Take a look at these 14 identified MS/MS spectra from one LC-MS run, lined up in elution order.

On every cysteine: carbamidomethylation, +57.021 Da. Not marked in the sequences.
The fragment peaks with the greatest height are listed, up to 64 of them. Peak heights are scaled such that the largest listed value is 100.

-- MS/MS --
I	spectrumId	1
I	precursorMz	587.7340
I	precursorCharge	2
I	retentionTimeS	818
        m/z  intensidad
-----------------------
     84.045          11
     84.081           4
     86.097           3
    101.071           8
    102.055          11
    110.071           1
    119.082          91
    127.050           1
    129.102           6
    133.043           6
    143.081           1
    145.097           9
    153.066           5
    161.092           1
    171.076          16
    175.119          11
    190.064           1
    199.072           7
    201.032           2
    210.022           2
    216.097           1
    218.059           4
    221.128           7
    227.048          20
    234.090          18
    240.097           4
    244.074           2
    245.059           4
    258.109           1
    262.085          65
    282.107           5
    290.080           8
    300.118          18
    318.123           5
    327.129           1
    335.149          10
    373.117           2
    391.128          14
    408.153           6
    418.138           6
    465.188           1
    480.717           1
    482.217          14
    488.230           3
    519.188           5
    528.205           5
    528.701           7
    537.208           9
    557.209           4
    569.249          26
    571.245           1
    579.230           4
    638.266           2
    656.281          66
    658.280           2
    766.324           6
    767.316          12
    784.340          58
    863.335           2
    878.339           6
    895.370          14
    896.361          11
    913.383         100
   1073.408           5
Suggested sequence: TCEQSSFCR
Estimated confidence: 99%
Competing matches: n/a
Chemical formula: C45H71N15O18S2
Calculated mass: 1173.4543 Da
Error: -0.7 ppm
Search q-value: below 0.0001
Source protein: Glucosidase II subunit alpha (NEZAVI_LOCUS6375, A0A9P0H6F1)
Stretches of unproven order: none
Peaks accounted for: y1 (175.119) | y2 (335.149) | y3 (482.217) | y4 (569.249) | y5 (656.281) | y6 (784.340) | y7 (913.383) | y8 (1073.408) | y8^2 (537.208) | b2 (262.085) | b3 (391.128) | b4 (519.188) | y2-NH3 (318.123) | y3-NH3 (465.188) | y5-H2O (638.266) | y6-H2O (766.324) | y6-NH3 (767.316) | y7-H2O (895.370) | y7-NH3 (896.361) | y8-H2O^2 (528.205) | y8-NH3^2 (528.701) | b2-H2O (244.074) | b3-H2O (373.117) | a2 (234.090) | int QS (216.097) | int EQ-H2O (240.097) | int EQ (258.109) | int CE (290.080) | int CEQ (418.138) | immonium E-H2O (84.045) | immonium Q (101.071) | immonium E (102.055) | immonium C(cam) (133.043)

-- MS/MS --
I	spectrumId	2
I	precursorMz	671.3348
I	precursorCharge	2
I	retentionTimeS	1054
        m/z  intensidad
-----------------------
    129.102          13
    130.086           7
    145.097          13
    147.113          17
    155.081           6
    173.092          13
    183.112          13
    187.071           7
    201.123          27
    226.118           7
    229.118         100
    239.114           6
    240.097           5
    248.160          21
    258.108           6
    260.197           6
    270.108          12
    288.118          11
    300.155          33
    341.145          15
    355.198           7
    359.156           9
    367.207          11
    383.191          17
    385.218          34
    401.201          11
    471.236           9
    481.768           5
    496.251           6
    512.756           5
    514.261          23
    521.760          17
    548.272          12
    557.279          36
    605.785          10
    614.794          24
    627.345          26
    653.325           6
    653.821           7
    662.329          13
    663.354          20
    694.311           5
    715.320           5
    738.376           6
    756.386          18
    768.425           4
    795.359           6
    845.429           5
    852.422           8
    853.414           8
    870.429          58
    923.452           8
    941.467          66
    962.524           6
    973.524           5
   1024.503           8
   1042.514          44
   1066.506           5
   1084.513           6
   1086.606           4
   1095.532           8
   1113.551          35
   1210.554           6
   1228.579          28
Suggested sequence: IDATANELEHTK
Estimated confidence: 99%
Competing matches: n/a
Chemical formula: C56H92N16O22
Calculated mass: 1340.6572 Da
Error: -1.6 ppm
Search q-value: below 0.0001
Source protein: Protein disulfide-isomerase (NEZAVI_LOCUS9495, A0A9P0HDX3)
Stretches of unproven order: none
Peaks accounted for: y1 (147.113) | y2 (248.160) | y3 (385.218) | y4 (514.261) | y5 (627.345) | y6 (756.386) | y7 (870.429) | y8 (941.467) | y8^2 (471.236) | y9 (1042.514) | y9^2 (521.760) | y10 (1113.551) | y10^2 (557.279) | y11 (1228.579) | y11^2 (614.794) | b2 (229.118) | b3 (300.155) | b4 (401.201) | b7 (715.320) | y1-H2O (129.102) | y1-NH3 (130.086) | y3-H2O (367.207) | y4-H2O (496.251) | y6-H2O (738.376) | y7-H2O (852.422) | y8-H2O (923.452) | y9-H2O (1024.503) | y9-H2O^2 (512.756) | y10-H2O (1095.532) | y10-H2O^2 (548.272) | y11-H2O^2 (605.785) | b4-H2O (383.191) | a2 (201.123) | precursor-H2O^2 (662.329) | int AT-CO (145.097) | int AT-H2O (155.081) | int AT (173.092) | int DA (187.071) | int HT (239.114) | int DAT-H2O (270.108) | int DAT (288.118) | int DATA (359.156)

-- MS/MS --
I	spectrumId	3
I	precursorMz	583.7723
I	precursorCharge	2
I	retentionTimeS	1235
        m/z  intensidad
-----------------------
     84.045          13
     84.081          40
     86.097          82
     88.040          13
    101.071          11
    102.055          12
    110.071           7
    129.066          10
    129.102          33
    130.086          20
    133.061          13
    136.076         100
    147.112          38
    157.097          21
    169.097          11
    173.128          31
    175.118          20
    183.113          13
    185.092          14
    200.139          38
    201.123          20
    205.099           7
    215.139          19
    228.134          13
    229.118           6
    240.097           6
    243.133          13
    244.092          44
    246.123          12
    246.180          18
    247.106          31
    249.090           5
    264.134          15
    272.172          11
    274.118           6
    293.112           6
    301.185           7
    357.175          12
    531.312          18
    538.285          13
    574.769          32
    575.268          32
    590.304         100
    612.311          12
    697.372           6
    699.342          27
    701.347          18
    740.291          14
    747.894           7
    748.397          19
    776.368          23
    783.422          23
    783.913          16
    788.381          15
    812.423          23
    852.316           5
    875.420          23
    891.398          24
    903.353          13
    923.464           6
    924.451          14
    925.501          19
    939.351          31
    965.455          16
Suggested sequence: QYSSYEYVK
Estimated confidence: 99%
Competing matches: n/a
Chemical formula: C54H75N11O18
Calculated mass: 1165.5292 Da
Error: +0.8 ppm
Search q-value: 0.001
Source protein: Dynein heavy chain, cytoplasmic (NEZAVI_LOCUS2277, A0A9P0DZZ6)
Stretches of unproven order: Q1-Y2, E6-Y7
Peaks accounted for: y1 (147.112) | y2 (246.180) | y4 (538.285) | y5 (701.347) | y6 (788.381) | y7 (875.420) | y1-H2O (129.102) | y1-NH3 (130.086) | b2-H2O (274.118) | b6-H2O (740.291) | b7-H2O (903.353) | a1 (101.071) | a2 (264.134) | precursor-H2O^2 (574.769) | immonium E-H2O (84.045) | immonium K-NH3 (84.081) | immonium E (102.055) | immonium Y (136.076) | precursor-H2O^2+i (575.268)

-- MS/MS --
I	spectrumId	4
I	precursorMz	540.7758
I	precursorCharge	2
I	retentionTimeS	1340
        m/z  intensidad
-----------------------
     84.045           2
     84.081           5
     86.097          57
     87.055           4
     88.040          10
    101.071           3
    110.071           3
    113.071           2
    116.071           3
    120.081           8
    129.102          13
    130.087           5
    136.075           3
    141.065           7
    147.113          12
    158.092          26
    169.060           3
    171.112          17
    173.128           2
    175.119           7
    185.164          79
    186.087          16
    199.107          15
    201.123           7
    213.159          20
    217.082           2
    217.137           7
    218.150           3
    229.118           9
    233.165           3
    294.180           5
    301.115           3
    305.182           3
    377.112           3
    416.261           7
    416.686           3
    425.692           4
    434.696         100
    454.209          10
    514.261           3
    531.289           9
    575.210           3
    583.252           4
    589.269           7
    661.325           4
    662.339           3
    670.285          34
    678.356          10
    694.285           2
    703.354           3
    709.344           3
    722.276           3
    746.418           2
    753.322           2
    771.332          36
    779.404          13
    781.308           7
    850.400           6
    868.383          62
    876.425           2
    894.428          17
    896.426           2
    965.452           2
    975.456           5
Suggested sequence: VIPTSECFK
Estimated confidence: 99%
Competing matches: n/a
Chemical formula: C48H77N11O15S
Calculated mass: 1079.5321 Da
Error: +4.5 ppm
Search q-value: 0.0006
Source protein: Peptidase S1 domain-containing protein (NEZAVI_LOCUS1506, A0A9P0H1Y2)
Stretches of unproven order: V1-I2
Peaks accounted for: y1 (147.113) | y2 (294.180) | y3 (454.209) | y4 (583.252) | y5 (670.285) | y6 (771.332) | y7 (868.383) | y7^2 (434.696) | b2 (213.159) | y1-H2O (129.102) | y1-NH3 (130.087) | y6-H2O (753.322) | y7-H2O^2 (425.692) | a2 (185.164) | int PT-CO (171.112) | int PT (199.107) | int SE (217.082) | int SEC (377.112) | int PTSEC (575.210) | int PTSECF (722.276) | immonium E-H2O (84.045) | immonium K-NH3 (84.081) | immonium L/I (86.097) | immonium F (120.081)
Probable second peptide in the scan: NADTFDIQR [z=2] - y1 (175.119) | b2 (186.087) | b3 (301.115) | y3 (416.261) | y4 (531.289) | y5 (678.356) | y6 (779.404) | y7 (894.428)

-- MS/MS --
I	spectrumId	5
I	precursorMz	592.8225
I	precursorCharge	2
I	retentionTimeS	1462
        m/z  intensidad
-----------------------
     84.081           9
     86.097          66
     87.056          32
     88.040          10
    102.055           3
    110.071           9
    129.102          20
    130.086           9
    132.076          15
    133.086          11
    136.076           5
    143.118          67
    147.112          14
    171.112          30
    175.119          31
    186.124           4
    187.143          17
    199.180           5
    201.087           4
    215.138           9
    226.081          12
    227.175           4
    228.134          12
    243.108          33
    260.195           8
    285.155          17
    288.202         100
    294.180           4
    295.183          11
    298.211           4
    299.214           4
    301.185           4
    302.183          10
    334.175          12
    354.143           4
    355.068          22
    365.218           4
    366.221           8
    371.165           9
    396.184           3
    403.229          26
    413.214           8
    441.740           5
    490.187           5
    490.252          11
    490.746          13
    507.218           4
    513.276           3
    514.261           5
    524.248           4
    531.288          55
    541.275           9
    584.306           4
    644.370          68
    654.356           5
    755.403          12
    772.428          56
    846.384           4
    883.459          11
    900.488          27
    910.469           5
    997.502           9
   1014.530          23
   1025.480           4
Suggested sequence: GLNQQIQDIR
Estimated confidence: 99%
Competing matches: n/a
Chemical formula: C49H85N17O17
Calculated mass: 1183.6309 Da
Error: -0.4 ppm
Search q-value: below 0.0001
Source protein: 26S proteasome non-ATPase regulatory subunit 7 (NEZAVI_LOCUS2396, A0A9P0GYY5)
Stretches of unproven order: G1-L2
Peaks accounted for: y1 (175.119) | y2 (288.202) | y3 (403.229) | y4 (531.288) | y5 (644.370) | y6 (772.428) | y7 (900.488) | y8 (1014.530) | b2 (171.112) | b3 (285.155) | b4 (413.214) | b5 (541.275) | b6 (654.356) | y4-H2O (513.276) | y4-NH3 (514.261) | y6-NH3 (755.403) | y7-NH3 (883.459) | y7-H2O^2 (441.740) | y8-NH3 (997.502) | b4-NH3 (396.184) | b5-NH3 (524.248) | a2 (143.118) | precursor-NH3^2 (584.306) | int LN (228.134) | int NQ (243.108) | int NQQ (371.165) | immonium L/I (86.097) | immonium N (87.056) | immonium D (88.040)

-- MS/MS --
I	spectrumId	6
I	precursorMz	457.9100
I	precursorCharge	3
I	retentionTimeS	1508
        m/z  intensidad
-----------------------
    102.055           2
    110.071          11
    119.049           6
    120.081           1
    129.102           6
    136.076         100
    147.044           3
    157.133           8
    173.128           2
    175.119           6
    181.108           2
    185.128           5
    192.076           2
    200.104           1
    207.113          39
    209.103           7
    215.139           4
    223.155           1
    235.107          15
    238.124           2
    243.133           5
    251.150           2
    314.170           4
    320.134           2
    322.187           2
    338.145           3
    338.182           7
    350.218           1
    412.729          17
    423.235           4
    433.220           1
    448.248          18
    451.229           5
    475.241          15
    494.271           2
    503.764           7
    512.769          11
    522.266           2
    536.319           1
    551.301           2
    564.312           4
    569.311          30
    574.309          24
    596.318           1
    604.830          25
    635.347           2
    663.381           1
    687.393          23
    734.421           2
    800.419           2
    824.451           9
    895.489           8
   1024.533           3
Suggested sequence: YALEAHLVHYR
Estimated confidence: 99%
Competing matches: n/a
Chemical formula: C64H94N18O16
Calculated mass: 1370.7095 Da
Error: -1.0 ppm
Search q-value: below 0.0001
Stretches of unproven order: none
Peaks accounted for: y1 (175.119) | y2 (338.182) | y3 (475.241) | y3^2 (238.124) | y4 (574.309) | y5 (687.393) | y6 (824.451) | y6^2 (412.729) | y7 (895.489) | y7^2 (448.248) | y8 (1024.533) | y8^2 (512.769) | y9^2 (569.311) | y10^2 (604.830) | b2 (235.107) | y8-H2O^2 (503.764) | y10-NH3^2 (596.318) | a2 (207.113) | int AL-CO (157.133) | int AH-CO (181.108) | int AL (185.128) | int AH (209.103) | int LE-CO (215.139) | int HL-CO (223.155) | int LE (243.133) | int HL (251.150) | int ALE (314.170) | int EAH-H2O (320.134) | int AHL (322.187) | int EAH (338.145) | int HLV (350.218) | int LEAH (451.229) | immonium E (102.055) | immonium H (110.071) | immonium Y (136.076)

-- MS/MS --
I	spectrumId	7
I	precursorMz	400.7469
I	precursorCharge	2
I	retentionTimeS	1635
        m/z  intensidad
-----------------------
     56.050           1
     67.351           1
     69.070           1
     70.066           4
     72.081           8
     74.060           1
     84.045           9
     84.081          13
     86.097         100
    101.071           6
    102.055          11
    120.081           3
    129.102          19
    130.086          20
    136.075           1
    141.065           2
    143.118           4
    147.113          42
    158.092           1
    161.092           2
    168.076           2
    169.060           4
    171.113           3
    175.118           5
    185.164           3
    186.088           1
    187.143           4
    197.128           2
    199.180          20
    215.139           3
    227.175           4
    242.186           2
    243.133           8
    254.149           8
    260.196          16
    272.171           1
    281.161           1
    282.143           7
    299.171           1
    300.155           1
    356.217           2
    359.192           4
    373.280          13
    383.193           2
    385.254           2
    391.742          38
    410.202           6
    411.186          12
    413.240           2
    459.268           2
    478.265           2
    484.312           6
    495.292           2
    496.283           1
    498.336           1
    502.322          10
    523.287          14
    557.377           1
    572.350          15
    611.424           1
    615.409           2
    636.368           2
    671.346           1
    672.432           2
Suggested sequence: QGLELIK
Estimated confidence: 99%
Competing matches: n/a
Chemical formula: C36H65N9O11
Calculated mass: 799.4804 Da
Error: -1.4 ppm
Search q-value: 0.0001
Source protein: Enolase (NEZAVI_LOCUS12831, A0A9P0HMG5)
Stretches of unproven order: none
Peaks accounted for: y1 (147.113) | y2 (260.196) | y3 (373.280) | y4 (502.322) | y5 (615.409) | y6 (672.432) | b2 (186.088) | b3 (299.171) | y1-H2O (129.102) | y1-NH3 (130.086) | y2-H2O (242.186) | y4-H2O (484.312) | b2-H2O (168.076) | b2-NH3 (169.060) | b3-H2O (281.161) | b3-NH3 (282.143) | b4-H2O (410.202) | b4-NH3 (411.186) | b5-H2O (523.287) | b6-H2O (636.368) | a1 (101.071) | a2 (158.092) | precursor-H2O^2 (391.742) | int GL-CO (143.118) | int GL (171.113) | int LI-CO (199.180) | int LE-CO (215.139) | int LI (227.175) | int LE (243.133) | int GLE (300.155) | int LEL (356.217) | int GLEL (413.240) | immonium E-H2O (84.045) | immonium K-NH3 (84.081) | immonium L/I (86.097) | immonium E (102.055)

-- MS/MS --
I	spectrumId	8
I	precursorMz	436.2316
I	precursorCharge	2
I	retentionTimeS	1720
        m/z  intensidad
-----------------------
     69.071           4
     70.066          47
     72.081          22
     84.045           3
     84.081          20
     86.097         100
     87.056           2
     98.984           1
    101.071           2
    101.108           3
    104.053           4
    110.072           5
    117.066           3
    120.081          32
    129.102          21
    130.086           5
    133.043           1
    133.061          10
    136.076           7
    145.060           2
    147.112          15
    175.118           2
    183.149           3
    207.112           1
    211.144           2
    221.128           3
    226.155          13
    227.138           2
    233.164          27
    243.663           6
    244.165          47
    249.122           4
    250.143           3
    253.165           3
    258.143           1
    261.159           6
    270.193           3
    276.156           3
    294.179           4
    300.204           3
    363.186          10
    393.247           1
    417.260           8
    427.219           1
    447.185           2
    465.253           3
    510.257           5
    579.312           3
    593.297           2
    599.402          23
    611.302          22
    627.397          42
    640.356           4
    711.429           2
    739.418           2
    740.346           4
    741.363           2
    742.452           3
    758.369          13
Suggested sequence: IFTFSEK
Estimated confidence: 99%
Competing matches: n/a
Chemical formula: C42H62N8O12
Calculated mass: 870.4487 Da
Error: -0.1 ppm
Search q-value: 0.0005
Source protein: Tyrosine--tRNA ligase (NEZAVI_LOCUS1109, A0A9P0GVV7)
Stretches of unproven order: none
Peaks accounted for: y1 (147.112) | y2 (276.156) | y3 (363.186) | y4 (510.257) | y5 (611.302) | y6 (758.369) | b2 (261.159) | y1-H2O (129.102) | y1-NH3 (130.086) | y2-H2O (258.143) | y5-H2O (593.297) | a2 (233.164) | int FT-CO (221.128) | int FT (249.122) | immonium E-H2O (84.045) | immonium K-NH3 (84.081) | immonium L/I (86.097) | immonium K (101.108) | immonium F (120.081)

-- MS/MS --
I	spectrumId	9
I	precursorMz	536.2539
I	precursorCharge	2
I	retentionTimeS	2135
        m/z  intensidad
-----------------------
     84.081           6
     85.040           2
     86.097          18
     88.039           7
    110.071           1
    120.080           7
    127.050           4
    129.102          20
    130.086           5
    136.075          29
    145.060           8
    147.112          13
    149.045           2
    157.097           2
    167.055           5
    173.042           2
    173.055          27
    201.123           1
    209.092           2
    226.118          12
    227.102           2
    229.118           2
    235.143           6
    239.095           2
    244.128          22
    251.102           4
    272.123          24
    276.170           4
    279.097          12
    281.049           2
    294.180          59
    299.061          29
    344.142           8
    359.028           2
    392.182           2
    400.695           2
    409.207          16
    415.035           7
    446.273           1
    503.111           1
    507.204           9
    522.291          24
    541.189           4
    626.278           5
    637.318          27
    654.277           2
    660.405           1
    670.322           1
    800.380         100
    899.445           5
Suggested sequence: DGVYDLDFK
Estimated confidence: 99%
Competing matches: n/a
Chemical formula: C49H70N10O17
Calculated mass: 1070.4920 Da
Error: +1.1 ppm
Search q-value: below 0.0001
Source protein: Enolase (NEZAVI_LOCUS12831, A0A9P0HMG5)
Stretches of unproven order: D1-G2
Peaks accounted for: y1 (147.112) | y2 (294.180) | y3 (409.207) | y4 (522.291) | y5 (637.318) | y6 (800.380) | y6^2 (400.695) | y7 (899.445) | b2 (173.055) | b3 (272.123) | y1-H2O (129.102) | y1-NH3 (130.086) | y2-H2O (276.170) | y3-NH3 (392.182) | a1 (88.039) | a2 (145.060) | a3 (244.128) | int GV (157.097) | int DL-CO (201.123) | int DL (229.118) | int YD-CO (251.102) | int YD (279.097) | int DLD (344.142) | int YDLD (507.204) | immonium K-NH3 (84.081) | immonium L/I (86.097) | immonium F (120.080) | immonium Y (136.075)

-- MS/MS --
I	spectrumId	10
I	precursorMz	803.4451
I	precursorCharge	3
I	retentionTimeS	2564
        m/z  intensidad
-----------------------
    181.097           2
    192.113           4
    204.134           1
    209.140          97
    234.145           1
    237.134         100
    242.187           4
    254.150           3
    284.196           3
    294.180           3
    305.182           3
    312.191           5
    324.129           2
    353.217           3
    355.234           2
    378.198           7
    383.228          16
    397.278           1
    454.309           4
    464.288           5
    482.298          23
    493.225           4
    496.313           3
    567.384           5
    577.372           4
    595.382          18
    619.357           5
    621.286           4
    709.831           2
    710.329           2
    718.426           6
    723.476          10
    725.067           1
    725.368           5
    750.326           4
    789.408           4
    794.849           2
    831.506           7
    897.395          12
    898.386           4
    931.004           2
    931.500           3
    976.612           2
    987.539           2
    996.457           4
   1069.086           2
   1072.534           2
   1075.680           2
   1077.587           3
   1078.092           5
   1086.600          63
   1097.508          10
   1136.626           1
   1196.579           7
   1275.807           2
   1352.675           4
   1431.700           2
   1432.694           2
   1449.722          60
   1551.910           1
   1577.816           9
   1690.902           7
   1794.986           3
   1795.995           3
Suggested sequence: HVPTLAVLKPGVVTVFEQDGSSK
Estimated confidence: 99%
Competing matches: n/a
Chemical formula: C109H178N28O33
Calculated mass: 2407.3111 Da
Error: +1.0 ppm
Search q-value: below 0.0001
Source protein: F-ATPase delta subunit (NEZAVI_LOCUS3128, A0A9P0E967)
Stretches of unproven order: H1-V2, P3-L5, G11-V12, G20-S21, S22-K23
Peaks accounted for: y2 (234.145) | y4 (378.198) | y5 (493.225) | y6 (621.286) | y7 (750.326) | y8 (897.395) | y9 (996.457) | y10 (1097.508) | y11 (1196.579) | y13 (1352.675) | y14 (1449.722) | y14^2 (725.368) | y15 (1577.816) | y15^2 (789.408) | y16 (1690.902) | y18^2 (931.004) | y21^2 (1086.600) | b2 (237.134) | b6 (619.357) | b7 (718.426) | b8 (831.506) | y14-H2O (1431.700) | y14-NH3 (1432.694) | y21-H2O^2 (1077.587) | y21-NH3^2 (1078.092) | a2 (209.140) | int LK (242.187) | int PGV (254.150) | int LAV (284.196) | int PTL-H2O (294.180) | int PTL (312.191) | int PGVV (353.217) | int PTLA (383.228) | int LAVL (397.278) | int PTLAV (482.298) | int PTLAVL (595.382) | y18^2+i (931.500)

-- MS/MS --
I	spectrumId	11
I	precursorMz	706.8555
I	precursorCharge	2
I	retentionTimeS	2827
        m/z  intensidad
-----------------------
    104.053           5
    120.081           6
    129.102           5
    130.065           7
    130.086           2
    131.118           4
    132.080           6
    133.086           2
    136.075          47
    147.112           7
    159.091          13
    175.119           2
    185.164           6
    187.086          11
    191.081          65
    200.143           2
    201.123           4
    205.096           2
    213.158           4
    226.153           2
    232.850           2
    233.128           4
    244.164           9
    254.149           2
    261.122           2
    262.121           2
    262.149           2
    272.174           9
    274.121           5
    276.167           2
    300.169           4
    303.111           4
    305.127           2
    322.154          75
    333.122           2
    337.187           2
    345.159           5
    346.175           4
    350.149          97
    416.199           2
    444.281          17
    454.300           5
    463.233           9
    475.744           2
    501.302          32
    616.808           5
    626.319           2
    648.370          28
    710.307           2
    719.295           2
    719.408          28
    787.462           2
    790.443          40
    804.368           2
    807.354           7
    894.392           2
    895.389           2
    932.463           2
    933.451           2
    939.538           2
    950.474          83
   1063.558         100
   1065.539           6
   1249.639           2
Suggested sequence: YWLCAAFGPSIK
Estimated confidence: 99%
Competing matches: n/a
Chemical formula: C68H97N15O16S
Calculated mass: 1411.6958 Da
Error: +0.4 ppm
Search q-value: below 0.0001
Source protein: Small ribosomal subunit protein RACK1 (NEZAVI_LOCUS9670, A0A9P0HEB6)
Stretches of unproven order: P9-I11
Peaks accounted for: y1 (147.112) | y4 (444.281) | y5 (501.302) | y6 (648.370) | y7 (719.408) | y8 (790.443) | y9 (950.474) | y9^2 (475.744) | y10 (1063.558) | y11 (1249.639) | b2 (350.149) | b3 (463.233) | y1-H2O (129.102) | y1-NH3 (130.086) | y9-H2O (932.463) | y9-NH3 (933.451) | y11-NH3^2 (616.808) | b7-H2O (894.392) | a2 (322.154) | int SI (201.123) | int FG (205.096) | int WL-CO (272.174) | int LC (274.121) | int WL (300.169) | int CAA (303.111) | int LCA (345.159) | int LCAA (416.199) | immonium F (120.081) | immonium Y (136.075) | immonium W (159.091)

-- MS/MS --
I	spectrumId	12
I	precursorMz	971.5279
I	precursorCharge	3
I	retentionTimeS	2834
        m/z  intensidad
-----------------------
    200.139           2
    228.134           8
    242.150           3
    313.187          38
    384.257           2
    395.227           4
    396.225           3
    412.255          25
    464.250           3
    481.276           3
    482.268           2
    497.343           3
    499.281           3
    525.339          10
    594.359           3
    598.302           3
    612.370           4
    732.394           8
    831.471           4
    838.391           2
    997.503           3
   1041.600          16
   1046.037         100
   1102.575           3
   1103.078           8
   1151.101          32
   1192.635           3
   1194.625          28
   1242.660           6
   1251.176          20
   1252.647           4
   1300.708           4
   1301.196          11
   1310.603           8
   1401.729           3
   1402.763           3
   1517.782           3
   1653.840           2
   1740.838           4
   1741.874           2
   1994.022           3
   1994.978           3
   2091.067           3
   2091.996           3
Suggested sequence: ALQVLSPLPPGVSHDCSLPLVTTGAVQR
Estimated confidence: 90%
Competing matches: n/a
Chemical formula: C128H214N36O39S
Calculated mass: 2911.5590 Da
Error: +1.0 ppm
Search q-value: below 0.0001
Source protein: AP complex subunit beta (NEZAVI_LOCUS11717, A0A9P0MS76)
Stretches of unproven order: A1-Q3, P10-V12, H14-D15, C16-L18, P19-L20, T22-R28
Peaks accounted for: y7 (732.394) | y8 (831.471) | y10 (1041.600) | y13 (1401.729) | y15 (1653.840) | y16 (1740.838) | y19 (1994.022) | y19^2 (997.503) | y20 (2091.067) | y20^2 (1046.037) | y21^2 (1102.575) | y22^2 (1151.101) | y23^2 (1194.625) | y24^2 (1251.176) | y25^2 (1300.708) | b3 (313.187) | b4 (412.255) | b5 (525.339) | b6 (612.370) | y24-NH3^2 (1242.660) | b4-NH3 (395.227) | b6-H2O (594.359) | b17-NH3 (1741.874) | a4 (384.257) | a5 (497.343) | int QV-CO (200.139) | int QV (228.134) | int LQ (242.150)

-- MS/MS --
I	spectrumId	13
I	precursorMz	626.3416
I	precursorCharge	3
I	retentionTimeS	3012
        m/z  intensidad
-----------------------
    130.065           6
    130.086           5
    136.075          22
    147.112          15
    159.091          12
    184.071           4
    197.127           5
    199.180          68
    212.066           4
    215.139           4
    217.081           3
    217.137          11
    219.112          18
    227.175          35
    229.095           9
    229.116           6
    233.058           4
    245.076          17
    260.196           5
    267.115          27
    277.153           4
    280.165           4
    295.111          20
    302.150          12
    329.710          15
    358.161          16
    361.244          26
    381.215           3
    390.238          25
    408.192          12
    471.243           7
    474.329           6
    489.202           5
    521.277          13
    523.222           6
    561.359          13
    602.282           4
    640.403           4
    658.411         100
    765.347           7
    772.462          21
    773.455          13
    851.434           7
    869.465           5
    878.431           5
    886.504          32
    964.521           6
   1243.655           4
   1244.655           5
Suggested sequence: LLYMIDEINNPSITLK
Estimated confidence: 99%
Competing matches: n/a
Chemical formula: C85H141N19O26S
Calculated mass: 1876.0016 Da
Error: +0.7 ppm
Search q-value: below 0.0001
Source protein: Cytochrome c oxidase subunit 2 (CO2, B7S638)
Stretches of unproven order: D6-E7
Peaks accounted for: y1 (147.112) | y2 (260.196) | y3 (361.244) | y4 (474.329) | y5 (561.359) | y6 (658.411) | y6^2 (329.710) | y7 (772.462) | y8 (886.504) | y11 (1243.655) | b2 (227.175) | b3 (390.238) | b4 (521.277) | b7 (878.431) | y1-NH3 (130.086) | y6-H2O (640.403) | y8-NH3 (869.465) | a2 (199.180) | int IT-H2O (197.127) | int IT (215.139) | int DE-CO (217.081) | int NN (229.095) | int ID (229.116) | int DE (245.076) | int YM-CO (267.115) | int LY (277.153) | int YM (295.111) | int IDE (358.161) | int LYM (408.192) | int IDEI (471.243) | int MIDE (489.202) | int YMID (523.222) | immonium Y (136.075) | y11+i (1244.655)

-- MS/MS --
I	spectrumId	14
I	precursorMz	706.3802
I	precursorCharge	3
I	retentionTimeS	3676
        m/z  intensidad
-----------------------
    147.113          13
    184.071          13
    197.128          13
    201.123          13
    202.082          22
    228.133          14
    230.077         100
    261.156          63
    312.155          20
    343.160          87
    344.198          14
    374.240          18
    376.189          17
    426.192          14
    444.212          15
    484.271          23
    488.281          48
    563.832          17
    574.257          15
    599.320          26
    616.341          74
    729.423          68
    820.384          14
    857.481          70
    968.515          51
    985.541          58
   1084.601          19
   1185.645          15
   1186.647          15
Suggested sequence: NDLTFLDLTVQQIQNLNK
Estimated confidence: 99%
Competing matches: n/a
Chemical formula: C93H153N25O31
Calculated mass: 2116.1164 Da
Error: +1.1 ppm
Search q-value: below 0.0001
Source protein: UTP--glucose-1-phosphate uridylyltransferase (NEZAVI_LOCUS11781, A0A9P0HIG0)
Stretches of unproven order: N1-D2, F5-L8
Peaks accounted for: y1 (147.113) | y2 (261.156) | y3 (374.240) | y4 (488.281) | y5 (616.341) | y6 (729.423) | y7 (857.481) | y8 (985.541) | y9 (1084.601) | y10 (1185.645) | b2 (230.077) | b3 (343.160) | b4 (444.212) | y5-NH3 (599.320) | y8-NH3 (968.515) | b4-H2O (426.192) | b5-NH3 (574.257) | a2 (202.082) | int TV (201.123) | int VQ (228.133) | int FLD (376.189) | y10+i (1186.647)

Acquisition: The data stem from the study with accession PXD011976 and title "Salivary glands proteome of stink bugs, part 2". The sample under study is from Nezara viridula. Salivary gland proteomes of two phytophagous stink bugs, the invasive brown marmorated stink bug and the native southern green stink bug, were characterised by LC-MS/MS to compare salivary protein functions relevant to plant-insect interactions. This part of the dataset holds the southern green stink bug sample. Salivary glands from four mature females dissected, crushed and sonicated in extraction buffer; reduced, alkylated, cleaned up with a 2D Clean-Up Kit, digested in solution with trypsin; LC-MS/MS on Q Exactive Plus, positive ion mode. Proteins were proteolysed with trypsin. The data come from Q Exactive Plus.